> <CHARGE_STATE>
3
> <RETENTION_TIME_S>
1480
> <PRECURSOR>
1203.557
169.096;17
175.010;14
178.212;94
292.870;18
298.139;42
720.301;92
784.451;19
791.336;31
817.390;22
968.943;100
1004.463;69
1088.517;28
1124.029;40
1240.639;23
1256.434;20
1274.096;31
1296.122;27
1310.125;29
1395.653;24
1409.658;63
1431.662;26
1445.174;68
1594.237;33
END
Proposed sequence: RSGSAGTTATSTEAGRAATSDAPAAGTAAAAEAPAESTES (0.60)
Peak annotations:
169.10 AP internal
298.14 EAP internal
720.30 y7
791.34 y8
817.39 b18^2
968.94 b21^2
1004.46 b22^2
1088.52 b24^2
1124.03 b25^2
1274.10 b29^2
1409.66 b32^2
1445.17 b33^2

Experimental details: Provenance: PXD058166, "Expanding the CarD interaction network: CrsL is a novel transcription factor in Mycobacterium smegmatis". Material from Mycolicibacterium smegmatis was analysed. Anti-FLAG M2 resin immunoprecipitation from lysates, elution with 3x FLAG peptide, tryptic digestion; nanoLC on Acclaim PepMap100 50 cm column coupled to Orbitrap Fusion Lumos, label-free. The sample: material: cells; genotype: wild type (untagged); time: exponential phase (6 h); medium: Middlebrook 7H9 with 0.2% glycerol and 0.05% Tween 80; extract: anti-FLAG immunoprecipitation eluate. The digestion used trypsin. Tandem mass spectra were obtained on Orbitrap Fusion Lumos by means of HCD fragmentation.